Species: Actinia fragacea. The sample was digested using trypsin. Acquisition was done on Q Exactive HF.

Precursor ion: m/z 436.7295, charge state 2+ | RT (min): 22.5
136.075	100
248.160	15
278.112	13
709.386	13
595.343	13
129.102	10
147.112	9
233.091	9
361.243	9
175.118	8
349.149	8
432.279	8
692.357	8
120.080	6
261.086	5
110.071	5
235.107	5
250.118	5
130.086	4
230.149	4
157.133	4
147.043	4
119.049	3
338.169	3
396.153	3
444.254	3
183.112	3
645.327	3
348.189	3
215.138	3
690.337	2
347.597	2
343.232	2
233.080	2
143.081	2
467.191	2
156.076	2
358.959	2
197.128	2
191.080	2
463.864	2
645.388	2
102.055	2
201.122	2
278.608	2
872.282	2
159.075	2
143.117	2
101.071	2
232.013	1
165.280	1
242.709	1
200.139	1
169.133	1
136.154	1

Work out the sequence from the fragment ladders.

The precursor sits at m/z 436.7295 with charge 2+, so the neutral mass is 871.444 Da.

y ions, from the C-terminus, starting at water plus a proton (19.018):
y1 147.112: +128.094 = K
y2 248.160: +101.048 = T
y3 361.243: +113.083 = L/I
y4 432.279: +71.036 = A
y5 595.343: +163.064 = Y
y6 709.386: +114.043 = N
MH+ exceeds the last y ion by 163.07, corresponding to Y

Peptide: YNYALTK | calculated mass: 871.444 Da. The ladders do not distinguish L from I.

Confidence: 0.99
Matched peaks:
  129.102 y1-H2O
  130.086 y1-NH3
  136.075 Imm-Y
  147.112 y1
  197.128 int(LT-H2O)
  215.138 int(LT)
  230.149 y2-H2O
  235.107 int(YA)
  248.160 y2
  250.118 a2
  261.086 b2-NH3
  278.112 b2
  343.232 y3-H2O
  348.189 int(YAL)
  349.149 int(NYA)
  361.243 y3
  432.279 y4
  595.343 y5
  692.357 y6-NH3
  709.386 y6